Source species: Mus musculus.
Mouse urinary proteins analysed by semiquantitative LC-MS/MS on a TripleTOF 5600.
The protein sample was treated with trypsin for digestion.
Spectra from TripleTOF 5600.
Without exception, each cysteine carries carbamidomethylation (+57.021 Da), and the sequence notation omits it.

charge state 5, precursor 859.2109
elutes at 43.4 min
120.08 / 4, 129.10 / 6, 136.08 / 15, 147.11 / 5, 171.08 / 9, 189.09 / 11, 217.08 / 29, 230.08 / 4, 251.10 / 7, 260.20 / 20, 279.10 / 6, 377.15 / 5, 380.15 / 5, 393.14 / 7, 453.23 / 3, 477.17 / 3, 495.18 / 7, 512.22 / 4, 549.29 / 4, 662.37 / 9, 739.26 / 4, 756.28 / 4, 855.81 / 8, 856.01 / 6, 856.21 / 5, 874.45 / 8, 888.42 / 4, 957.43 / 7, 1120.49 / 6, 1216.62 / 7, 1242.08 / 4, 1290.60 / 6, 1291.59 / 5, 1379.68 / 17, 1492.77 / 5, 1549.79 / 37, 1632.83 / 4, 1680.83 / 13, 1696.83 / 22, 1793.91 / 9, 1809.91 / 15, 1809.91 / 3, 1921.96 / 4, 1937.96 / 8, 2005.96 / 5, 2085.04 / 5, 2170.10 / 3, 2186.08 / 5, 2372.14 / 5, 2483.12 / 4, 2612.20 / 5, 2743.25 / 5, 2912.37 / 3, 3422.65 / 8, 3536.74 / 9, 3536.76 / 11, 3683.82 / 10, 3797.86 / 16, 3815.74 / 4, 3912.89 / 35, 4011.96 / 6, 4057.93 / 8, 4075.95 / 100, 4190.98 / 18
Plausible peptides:
  TDYDNFLMAHLINEKDGETFQLM(+15.99)GLYGREPDLSSDIK (70%)
  TDYDNFLM(+15.99)AHLINEKDGETFQLMGLYGREPDLSSDIK (30%)
The site of the modification is ambiguous.
Neutral mass: 4291.018 Da
Annotated peaks, taking the likeliest candidate:
120.08 → Imm-F
129.10 → y_1-18
136.08 → Imm-Y
147.11 → y_1
189.09 → a_2
217.08 → b_2
230.08 → internal-DN
251.10 → internal-DY-28
260.20 → y_2
279.10 → internal-DY
377.15 → internal-DNF
380.15 → b_3
393.14 → internal-YDN
453.23 → internal-LMAH
477.17 → b_4-18
495.18 → b_4
549.29 → y_5
662.37 → y_6
739.26 → b_6-17
756.28 → b_6
855.81 → precursor-17(5+)
856.01 → precursor-17(5+) M+1
856.21 → precursor-17(5+) M+2
874.45 → y_8
1216.62 → y_11
1242.08 → b_21(2+)
1379.68 → y_12
1492.77 → y_13
1549.79 → y_14
1632.83 → y_15-64
1696.83 → y_15
1809.91 → y_16
1937.96 → y_17
2085.04 → y_18
2186.08 → y_19
2372.14 → y_21
2483.12 → b_21
2743.25 → b_23
3536.74 → y_31
3683.82 → y_32
3797.86 → y_33
3912.89 → y_34
4011.96 → y_35-64
4057.93 → y_35-18
4075.95 → y_35
4190.98 → y_36